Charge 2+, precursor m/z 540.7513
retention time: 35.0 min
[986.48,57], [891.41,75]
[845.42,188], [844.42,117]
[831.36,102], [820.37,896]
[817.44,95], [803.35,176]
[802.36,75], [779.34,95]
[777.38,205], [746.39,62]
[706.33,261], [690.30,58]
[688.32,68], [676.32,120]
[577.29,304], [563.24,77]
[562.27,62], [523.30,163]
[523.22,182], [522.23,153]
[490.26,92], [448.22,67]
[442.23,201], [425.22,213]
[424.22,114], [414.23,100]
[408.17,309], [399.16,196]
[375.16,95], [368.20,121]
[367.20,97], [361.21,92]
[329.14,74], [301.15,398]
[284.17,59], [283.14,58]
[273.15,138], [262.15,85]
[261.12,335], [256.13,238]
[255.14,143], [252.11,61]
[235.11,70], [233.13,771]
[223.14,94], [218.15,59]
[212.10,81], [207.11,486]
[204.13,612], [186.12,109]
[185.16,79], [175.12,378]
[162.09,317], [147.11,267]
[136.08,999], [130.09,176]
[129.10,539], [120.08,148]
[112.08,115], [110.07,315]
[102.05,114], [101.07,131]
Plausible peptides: {"[Delta:H(2)C(2)]-YANESEVSR": 0.85, "another sequence or form": 0.15}
PTMs: an acetaldehyde adduct on the N-terminus; Calculated monoisotopic mass: 1079.4884 Da; Mass error: -0.3 ppm; Cleavages seen: 8 of 8; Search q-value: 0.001; Source protein: Elongation factor G 2 (fusA2, Q9KPM5); Residues: 119-127; Species: Vibrio cholerae; Neutral mass: 1079.488 Da
Identified fragments:
102.05,E immonium
136.08,Y immonium
162.09,a1
175.12,y1
233.13,a2
261.12,b2
262.15,y2
361.21,y3
375.16,b3
490.26,y4
577.29,y5
688.32,y6-H2O
706.33,y6
802.36,y7-H2O
803.35,y7-NH3
820.37,y7
891.41,y8

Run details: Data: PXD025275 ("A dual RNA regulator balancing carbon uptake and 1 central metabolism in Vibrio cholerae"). organism=Vibrio cholerae O1 biovar El Tor str. N16961. Anti-FLAG co-immunoprecipitation from mid-log LB cultures; SP3 cleanup, reduction, alkylation, trypsin digestion; nanoLC on Acclaim PepMap C18 (50 cm) coupled to Q Exactive Plus; Proteome Discoverer SequestHT search. Experimental condition: material: cell lysate immunoprecipitate; genotype: wild type with SPA-tagged vcdP over-expression plasmid; treatment: anti-FLAG pull-down; medium: LB; time: mid-log phase. Proteolytic enzyme: trypsin. Spectra from Q Exactive Plus, fragmentation method HCD.